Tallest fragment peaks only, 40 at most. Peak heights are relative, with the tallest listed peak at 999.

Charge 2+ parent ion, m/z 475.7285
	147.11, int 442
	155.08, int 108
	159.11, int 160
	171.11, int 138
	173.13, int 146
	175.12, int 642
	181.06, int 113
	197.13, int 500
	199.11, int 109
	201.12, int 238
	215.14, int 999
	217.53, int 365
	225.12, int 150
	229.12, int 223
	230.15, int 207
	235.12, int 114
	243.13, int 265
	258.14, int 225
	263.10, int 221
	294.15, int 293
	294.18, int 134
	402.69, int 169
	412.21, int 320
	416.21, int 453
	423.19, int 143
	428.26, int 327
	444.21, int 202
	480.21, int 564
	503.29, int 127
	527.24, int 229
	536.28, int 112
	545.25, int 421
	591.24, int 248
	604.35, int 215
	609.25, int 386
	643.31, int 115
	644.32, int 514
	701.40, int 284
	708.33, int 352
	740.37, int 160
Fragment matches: 147.11 -> y(1), 294.15 -> y(2), 423.19 -> y(3), 480.21 -> y(4), 609.25 -> y(5), 708.33 -> y(6), 243.13 -> b(2), 230.15 -> y(2)-CH4SO, 416.21 -> y(4)-CH4SO, 545.25 -> y(5)-CH4SO, 591.24 -> y(5)-H2O, 644.32 -> y(6)-CH4SO, 402.69 -> y(7)-NH3 2+, 225.12 -> b(2)-H2O, 215.14 -> a(2)
Peptide: ELVEGEM(ox)K - secure
Formula: C39H67N9O16S; Bond coverage: 6 of 7; Protein: Scaffold attachment factor B1 (SAFB, Q15424); Position in protein: 165-172; Organism: Homo sapiens; Order not fixed by the main ion series: E1-L2

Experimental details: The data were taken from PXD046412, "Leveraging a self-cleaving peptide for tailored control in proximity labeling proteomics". The biological material was derived from Homo sapiens. The sample: material: cells; extract: streptavidin pull-down of biotinylated proteins. The digesting enzyme was trypsin. The mass spectrometer was Q Exactive HF. These are deconvoluted peaks, so an ion of higher charge, the precursor included, can appear at its 1+ m/z.